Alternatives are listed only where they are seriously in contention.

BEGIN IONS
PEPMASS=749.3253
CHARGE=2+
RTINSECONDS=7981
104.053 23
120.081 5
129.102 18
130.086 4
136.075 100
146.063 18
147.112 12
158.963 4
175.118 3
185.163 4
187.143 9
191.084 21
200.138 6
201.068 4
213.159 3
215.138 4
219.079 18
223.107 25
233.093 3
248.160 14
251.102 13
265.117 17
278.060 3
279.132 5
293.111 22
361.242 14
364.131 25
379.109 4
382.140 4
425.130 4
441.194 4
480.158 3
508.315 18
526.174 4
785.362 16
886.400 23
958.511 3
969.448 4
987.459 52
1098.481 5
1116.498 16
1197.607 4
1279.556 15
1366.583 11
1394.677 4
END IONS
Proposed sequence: MSYETTC(mmts)QFLTK - 99%
Mods: methylthio (MMTS) blocking on C7; Chemical formula: C64H100N14O21S3; Backbone bonds with an ion: 10 of 11; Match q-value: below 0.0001; Order not fixed by the main ion series: C7-Q8
Identified fragments: 104.053 (immonium M), 120.081 (immonium F), 129.102 (y1-18), 130.086 (y1-17), 136.075 (immonium Y), 147.112 (y1), 187.143 (internal-LT-28), 191.084 (a2), 201.068 (b2-18), 215.138 (internal-LT), 219.079 (b2), 223.107 (internal-SY-28), 248.160 (y2), 251.102 (internal-SY), 265.117 (internal-YE-28), 278.060 (internal-C(mmts)Q), 293.111 (internal-YE), 361.242 (y3), 364.131 (b3-18), 379.109 (internal-TC(mmts)Q), 382.140 (b3), 425.130 (internal-C(mmts)QF), 480.158 (internal-TTC(mmts)Q), 508.315 (y4), 526.174 (internal-TC(mmts)QF), 785.362 (y6), 886.400 (y7), 969.448 (y8-18), 987.459 (y8), 1098.481 (y9-18), 1116.498 (y9), 1279.556 (y10), 1366.583 (y11)

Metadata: The sample is from Saccharomyces cerevisiae. Sample conditions: material: whole cell lysate, affinity pulldown eluate; medium: YPD; time: mid-exponential phase. Digestion: trypsin. The instrument in this experiment was Q Exactive.